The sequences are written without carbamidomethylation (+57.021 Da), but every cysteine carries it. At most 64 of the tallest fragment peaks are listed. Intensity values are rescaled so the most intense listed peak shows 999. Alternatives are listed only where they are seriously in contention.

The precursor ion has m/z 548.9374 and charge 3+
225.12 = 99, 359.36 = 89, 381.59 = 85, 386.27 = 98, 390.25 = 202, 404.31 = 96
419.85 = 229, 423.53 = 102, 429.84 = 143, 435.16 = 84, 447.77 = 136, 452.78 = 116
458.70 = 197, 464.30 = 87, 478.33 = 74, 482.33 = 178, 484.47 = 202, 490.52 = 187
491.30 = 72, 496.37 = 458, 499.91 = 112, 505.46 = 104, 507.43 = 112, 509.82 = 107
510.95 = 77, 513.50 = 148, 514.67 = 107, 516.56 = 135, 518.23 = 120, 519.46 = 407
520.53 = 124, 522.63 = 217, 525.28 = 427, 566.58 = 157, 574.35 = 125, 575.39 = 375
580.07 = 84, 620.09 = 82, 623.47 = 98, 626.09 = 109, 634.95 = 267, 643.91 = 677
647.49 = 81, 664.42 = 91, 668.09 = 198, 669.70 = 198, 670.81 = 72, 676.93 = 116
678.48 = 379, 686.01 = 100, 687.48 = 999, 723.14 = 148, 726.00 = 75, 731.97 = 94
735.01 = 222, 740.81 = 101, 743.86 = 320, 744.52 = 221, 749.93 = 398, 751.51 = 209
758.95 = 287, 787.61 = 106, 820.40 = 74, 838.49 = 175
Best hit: ASLSHSSHSSQSSSKK
Confidence: 99%
Could also be: nothing close
Calculated mass: 1643.7863 Da | Error: +2.5 ppm | Matched intensity: 39% | Bonds covered: 10 of 15 | Order not fixed by the main ion series: S6-H8, Q11-S14
Peak labels: 359.36 is b4; 404.31 is b8^2+; 419.85 is y8^2+; 447.77 is b9^2+; 478.33 is b5-18; 496.37 is b5; 575.39 is y11^2+; 643.91 is y12^2+; 664.42 is y6; 686.01 is b14^2+; 687.48 is y13^2+; 743.86 is y14^2+; 749.93 is b15^2+; 751.51 is y7; 787.61 is y15^2+; 820.40 is y8-18; 838.49 is y8

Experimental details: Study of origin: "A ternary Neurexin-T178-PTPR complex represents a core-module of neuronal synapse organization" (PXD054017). The study's record names Mus musculus and Rattus norvegicus. The sample: material: brain membrane fraction; treatment: affinity purification with anti-CAC1E; method: Orbitrap Elite, CID top10. The protease here was trypsin. These are CID spectra. Fragments were measured at unit resolution, so match them within 0.5 m/z.